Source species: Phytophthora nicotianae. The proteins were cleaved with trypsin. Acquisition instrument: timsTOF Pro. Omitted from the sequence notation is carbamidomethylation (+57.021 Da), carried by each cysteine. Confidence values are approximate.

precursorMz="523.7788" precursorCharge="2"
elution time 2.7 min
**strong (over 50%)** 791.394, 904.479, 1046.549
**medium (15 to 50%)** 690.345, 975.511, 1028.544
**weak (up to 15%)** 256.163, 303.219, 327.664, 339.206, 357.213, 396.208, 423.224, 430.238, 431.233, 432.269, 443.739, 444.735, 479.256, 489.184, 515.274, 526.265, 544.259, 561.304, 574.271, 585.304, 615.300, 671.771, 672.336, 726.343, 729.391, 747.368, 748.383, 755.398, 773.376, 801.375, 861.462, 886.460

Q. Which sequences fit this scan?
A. AALTEEEKR
Assignment confidence: confident, 99%

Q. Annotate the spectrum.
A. [(791.394, "y6"), (1046.549, "p"), (904.479, "y7"), (975.511, "y8"), (690.345, "y5"), (561.304, "y4"), (773.376, "y6-H2O"), (479.256, "y8-H2O^2+"), (886.460, "y7-H2O"), (303.219, "y2"), (443.739, "y7-H2O^2+"), (357.213, "b4"), (515.274, "p-NH3^2+"), (726.343, "b7-H2O"), (489.184, "TEEE internal"), (256.163, "b3"), (672.336, "y5-H2O"), (339.206, "b4-H2O"), (615.300, "b6")]